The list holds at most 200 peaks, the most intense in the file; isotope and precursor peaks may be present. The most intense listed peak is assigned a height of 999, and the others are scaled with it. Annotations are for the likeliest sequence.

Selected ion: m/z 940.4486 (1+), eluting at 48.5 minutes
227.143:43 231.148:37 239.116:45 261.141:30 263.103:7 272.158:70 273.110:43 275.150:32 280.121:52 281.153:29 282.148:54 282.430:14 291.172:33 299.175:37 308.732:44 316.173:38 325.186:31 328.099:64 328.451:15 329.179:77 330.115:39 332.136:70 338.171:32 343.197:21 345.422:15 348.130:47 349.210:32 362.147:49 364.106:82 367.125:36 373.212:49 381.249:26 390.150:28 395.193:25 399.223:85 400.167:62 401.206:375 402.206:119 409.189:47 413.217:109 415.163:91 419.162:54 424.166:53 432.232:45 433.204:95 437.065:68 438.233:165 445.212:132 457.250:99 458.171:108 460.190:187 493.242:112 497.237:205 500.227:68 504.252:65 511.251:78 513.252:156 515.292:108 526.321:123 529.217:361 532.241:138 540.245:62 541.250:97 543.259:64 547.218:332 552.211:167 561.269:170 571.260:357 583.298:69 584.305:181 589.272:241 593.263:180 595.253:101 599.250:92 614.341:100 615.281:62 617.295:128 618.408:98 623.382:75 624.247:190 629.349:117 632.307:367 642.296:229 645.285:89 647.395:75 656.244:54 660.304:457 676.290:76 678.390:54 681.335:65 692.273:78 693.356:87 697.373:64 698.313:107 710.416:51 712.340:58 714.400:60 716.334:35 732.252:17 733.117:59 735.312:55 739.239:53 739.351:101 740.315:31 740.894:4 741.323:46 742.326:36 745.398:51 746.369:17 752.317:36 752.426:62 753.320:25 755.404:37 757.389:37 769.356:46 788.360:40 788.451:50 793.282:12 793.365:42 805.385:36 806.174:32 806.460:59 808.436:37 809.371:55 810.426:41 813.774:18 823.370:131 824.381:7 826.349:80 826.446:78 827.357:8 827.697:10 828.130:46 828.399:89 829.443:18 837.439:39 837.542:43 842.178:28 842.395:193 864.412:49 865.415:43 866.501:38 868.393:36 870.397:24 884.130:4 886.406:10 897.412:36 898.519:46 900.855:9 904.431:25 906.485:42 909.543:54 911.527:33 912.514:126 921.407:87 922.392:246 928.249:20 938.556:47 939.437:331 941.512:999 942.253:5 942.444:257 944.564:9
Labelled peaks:
* 281.15 = y2 +YV
* 540.25 = y5 +MGA
* 740.32 = y7 +AE
* 272.16 = b3 +SIA
* 401.21 = b4 +E
* 532.24 = b5 +M
* 589.27 = b6 +G
* 660.30 = b7 +A
* 823.37 = b8 +Y
* 571.26 = b6-H2O
* 642.30 = b7-H2O
* 805.39 = b8-H2O
* 373.21 = a4
* 504.25 = a5
* 561.27 = a6
* 632.31 = a7
* 402.21 = b4 isotope
* 824.38 = b8 isotope
Sequence: SIAEMGAYV, probability 0.99
Calculated mass: 939.4372 Da | Mass error: +4.4 ppm | Bonds covered: 7 of 8 | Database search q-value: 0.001 | Source protein: Eukaryotic translation initiation factor 2 subunit 1 (EIF2S1, P05198) | Taxon: Homo sapiens | Observed mass: 939.441 Da

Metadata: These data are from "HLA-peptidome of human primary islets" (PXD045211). The origin of the sample is Homo sapiens. Experimental condition: material: pancreatic islets; clinical group: non-diabetic donor; treatment: none (untreated); extract: HLA class I-bound peptides (W6/32 immunoprecipitation). No enzymatic digestion preceded the measurement of these peptides. What were the spectra measured on? timsTOF SCP.